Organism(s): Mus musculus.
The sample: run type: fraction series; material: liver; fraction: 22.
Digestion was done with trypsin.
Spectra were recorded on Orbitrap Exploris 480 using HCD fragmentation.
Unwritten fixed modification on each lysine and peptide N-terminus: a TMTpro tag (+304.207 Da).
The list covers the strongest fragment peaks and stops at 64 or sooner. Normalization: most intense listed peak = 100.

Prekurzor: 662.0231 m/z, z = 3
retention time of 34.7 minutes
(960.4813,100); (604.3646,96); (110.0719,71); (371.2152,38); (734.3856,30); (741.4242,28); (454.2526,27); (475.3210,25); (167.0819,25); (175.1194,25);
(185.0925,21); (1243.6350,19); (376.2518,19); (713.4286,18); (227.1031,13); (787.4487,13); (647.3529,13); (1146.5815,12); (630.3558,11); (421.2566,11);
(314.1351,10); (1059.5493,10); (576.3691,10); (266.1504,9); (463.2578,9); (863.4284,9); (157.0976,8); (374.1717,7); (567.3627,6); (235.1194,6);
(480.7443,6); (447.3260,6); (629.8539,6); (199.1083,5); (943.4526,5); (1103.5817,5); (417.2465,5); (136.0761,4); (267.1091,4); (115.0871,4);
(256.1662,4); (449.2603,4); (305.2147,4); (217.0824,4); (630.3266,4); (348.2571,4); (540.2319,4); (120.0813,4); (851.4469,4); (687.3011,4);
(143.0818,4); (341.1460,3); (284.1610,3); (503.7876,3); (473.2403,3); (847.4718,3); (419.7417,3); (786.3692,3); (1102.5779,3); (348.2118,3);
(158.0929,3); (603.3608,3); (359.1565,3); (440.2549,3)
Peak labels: imm(H) at 110.0719, imm(F) at 120.0813, internal PS-28 at 157.0976, y1-17 at 158.0929, internal PS-18 at 167.0819, y1 at 175.1194, internal PS at 185.0925, internal PE-28 at 199.1083, internal ES at 217.0824, internal PE at 227.1031, internal HP at 235.1194, internal PSV-18 at 266.1504, internal EH at 267.1091, internal PSV at 284.1610, intact tag at 305.2147, internal PES at 314.1351, a1 at 348.2571, b4(2+) at 371.2152, internal PEF at 374.1717, b1 at 376.2518, b5(2+) at 419.7417, y3 at 421.2566, a2 at 447.3260, b6-18(2+) at 454.2526, b6(2+) at 463.2578, internal PEFV at 473.2403, b2 at 475.3210, y8(2+) at 480.7443, b7-18(2+) at 503.7876, internal PESPE at 540.2319, a3 at 576.3691, b3 at 604.3646, y5-17 at 630.3266, y5 at 647.3529, internal PESPEF at 687.3011, a4 at 713.4286, y6 at 734.3856, b4 at 741.4242, y7 at 863.4284, y8-17 at 943.4526, y8 at 960.4813, y9 at 1059.5493, y10 at 1146.5815, y11 at 1243.6350
Sequence: AVEHPSVPESPEFVR (99%)
Elemental formula: C83[13C]7H139N21[15N]2O27
Monoisotopic mass: 1983.0386 Da
Organism: Mus musculus
Neutral mass: 1983.047 Da
Order taken from the database: P11-E12, F13-V14